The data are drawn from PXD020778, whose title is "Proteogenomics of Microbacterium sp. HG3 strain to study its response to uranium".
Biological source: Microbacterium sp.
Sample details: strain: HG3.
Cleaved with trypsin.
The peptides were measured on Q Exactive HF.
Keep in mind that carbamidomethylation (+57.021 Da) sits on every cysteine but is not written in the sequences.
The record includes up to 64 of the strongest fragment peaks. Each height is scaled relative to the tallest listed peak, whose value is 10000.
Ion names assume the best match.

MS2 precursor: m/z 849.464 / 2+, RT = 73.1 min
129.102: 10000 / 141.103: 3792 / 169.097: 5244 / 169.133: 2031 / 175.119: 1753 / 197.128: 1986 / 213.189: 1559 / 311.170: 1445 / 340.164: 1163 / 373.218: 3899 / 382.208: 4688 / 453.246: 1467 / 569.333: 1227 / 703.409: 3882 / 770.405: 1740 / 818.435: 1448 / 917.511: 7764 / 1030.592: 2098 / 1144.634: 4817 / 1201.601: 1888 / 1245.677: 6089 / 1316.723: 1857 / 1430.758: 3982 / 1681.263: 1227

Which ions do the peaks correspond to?
175.119 = y1 +R, 703.409 = y7, 818.435 = y8 +D, 917.511 = y9 +V, 1030.592 = y10 +I, 1144.634 = y11 +N, 1245.677 = y12 +T, 1316.723 = y13 +A, 1430.758 = y14 +N, 169.097 = b2 +AP, 382.208 = b4 +VN, 453.246 = b5 +A, 141.103 = a2, 169.133 = internal PV-CO, 197.128 = internal PV, 311.170 = internal PVN

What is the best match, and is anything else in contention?
* APVNATNIVDSAGTVLR: near certain

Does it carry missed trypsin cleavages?
None.

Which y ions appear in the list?
y1, y7, y8, y9, y10, y11, y12, y13 and y14.